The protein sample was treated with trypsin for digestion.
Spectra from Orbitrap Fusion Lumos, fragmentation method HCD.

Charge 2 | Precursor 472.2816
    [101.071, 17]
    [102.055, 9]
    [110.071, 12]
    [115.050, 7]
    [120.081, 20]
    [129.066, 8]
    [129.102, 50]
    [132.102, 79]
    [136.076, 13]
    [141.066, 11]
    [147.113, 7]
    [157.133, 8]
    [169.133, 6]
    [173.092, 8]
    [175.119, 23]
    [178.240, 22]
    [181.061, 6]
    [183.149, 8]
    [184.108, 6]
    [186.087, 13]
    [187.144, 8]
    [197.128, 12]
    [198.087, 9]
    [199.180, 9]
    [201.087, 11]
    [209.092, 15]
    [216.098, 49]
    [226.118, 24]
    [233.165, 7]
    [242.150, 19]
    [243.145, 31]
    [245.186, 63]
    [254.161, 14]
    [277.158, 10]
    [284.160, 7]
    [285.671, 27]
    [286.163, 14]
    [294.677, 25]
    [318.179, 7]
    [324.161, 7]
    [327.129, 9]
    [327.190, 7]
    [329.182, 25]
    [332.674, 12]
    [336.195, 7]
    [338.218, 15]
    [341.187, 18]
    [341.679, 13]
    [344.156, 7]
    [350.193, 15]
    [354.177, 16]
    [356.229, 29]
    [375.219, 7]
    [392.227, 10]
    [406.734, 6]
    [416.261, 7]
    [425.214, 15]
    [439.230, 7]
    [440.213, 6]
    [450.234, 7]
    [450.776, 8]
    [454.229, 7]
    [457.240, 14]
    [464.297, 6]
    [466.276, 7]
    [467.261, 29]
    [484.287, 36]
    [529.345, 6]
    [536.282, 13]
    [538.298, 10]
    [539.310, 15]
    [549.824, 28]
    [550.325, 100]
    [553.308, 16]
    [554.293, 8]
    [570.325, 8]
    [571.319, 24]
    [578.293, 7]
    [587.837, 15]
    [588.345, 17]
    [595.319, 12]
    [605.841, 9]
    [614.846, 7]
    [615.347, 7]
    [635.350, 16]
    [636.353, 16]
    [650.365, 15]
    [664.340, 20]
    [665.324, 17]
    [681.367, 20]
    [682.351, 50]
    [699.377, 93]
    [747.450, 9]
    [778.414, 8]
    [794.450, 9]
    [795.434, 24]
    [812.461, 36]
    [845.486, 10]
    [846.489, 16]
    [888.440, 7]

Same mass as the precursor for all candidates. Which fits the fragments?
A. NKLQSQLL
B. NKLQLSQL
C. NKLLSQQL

Option A.

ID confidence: very strong
Fragment matches:
mz,ion
101.071,imm(Q)
132.102,y1
198.087,internal-QS-H2O
216.098,internal-QS
226.118,b2-NH3
242.150,internal-LQ
243.145,b2
245.186,y2
277.158,b5-H2O^2+
286.163,b5^2+
329.182,internal-LQS
338.218,b3-H2O
341.187,b6-H2O^2+
341.679,b6-NH3^2+
344.156,internal-QSQ
350.193,b6^2+
356.229,b3
406.734,b7^2+
457.240,internal-LQSQ
466.276,b4-H2O
467.261,b4-NH3
484.287,b4
553.308,b5-H2O
554.293,b5-NH3
570.325,y5-H2O
571.319,b5
681.367,b6-H2O
682.351,b6-NH3
699.377,b6
794.450,b7-H2O
795.434,b7-NH3
812.461,b7